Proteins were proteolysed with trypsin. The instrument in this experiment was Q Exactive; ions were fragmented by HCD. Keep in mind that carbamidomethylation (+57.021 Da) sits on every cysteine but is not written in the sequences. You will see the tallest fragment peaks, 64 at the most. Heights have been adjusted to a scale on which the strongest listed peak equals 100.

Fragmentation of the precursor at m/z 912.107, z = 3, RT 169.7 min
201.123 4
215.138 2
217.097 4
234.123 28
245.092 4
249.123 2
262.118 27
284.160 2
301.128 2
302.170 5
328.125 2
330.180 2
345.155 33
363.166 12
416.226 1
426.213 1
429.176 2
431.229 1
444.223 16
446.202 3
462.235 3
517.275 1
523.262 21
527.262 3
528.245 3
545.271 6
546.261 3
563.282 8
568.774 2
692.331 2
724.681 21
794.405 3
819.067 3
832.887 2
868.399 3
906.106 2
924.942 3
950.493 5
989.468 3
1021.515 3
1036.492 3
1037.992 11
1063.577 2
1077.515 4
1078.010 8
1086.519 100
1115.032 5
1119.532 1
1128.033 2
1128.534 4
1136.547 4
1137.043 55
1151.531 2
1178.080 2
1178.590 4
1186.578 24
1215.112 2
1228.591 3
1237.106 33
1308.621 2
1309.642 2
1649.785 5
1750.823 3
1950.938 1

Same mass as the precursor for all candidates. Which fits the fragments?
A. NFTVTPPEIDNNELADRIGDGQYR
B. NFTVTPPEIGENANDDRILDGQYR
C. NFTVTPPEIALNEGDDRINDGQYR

Option C. b and y ions matched in the spectrum: 14 for A, 13 for B and 17 for C.

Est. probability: 99%
Fragment ions:
m/z 523.262: y4
m/z 1021.515: y8
m/z 1136.547: y9
m/z 568.774: y9^2
m/z 832.887: y14^2
m/z 868.399: y15^2
m/z 924.942: y16^2
m/z 989.468: y17^2
m/z 1037.992: y18^2
m/z 1086.519: y19^2
m/z 1137.043: y20^2
m/z 1186.578: y21^2
m/z 1237.106: y22^2
m/z 262.118: b2
m/z 363.166: b3
m/z 462.235: b4
m/z 563.282: b5
m/z 1077.515: y19-18^2
m/z 1078.010: y19-17^2
m/z 1128.033: y20-18^2
m/z 1128.534: y20-17^2
m/z 1228.591: y22-17^2
m/z 245.092: b2-17
m/z 345.155: b3-18
m/z 444.223: b4-18
m/z 545.271: b5-18
m/z 546.261: b5-17
m/z 234.123: a2
m/z 906.106: parent-18^3
m/z 201.123: int. TV
m/z 249.123: int. FT
m/z 284.160: int. TVT-18
m/z 302.170: int. TVT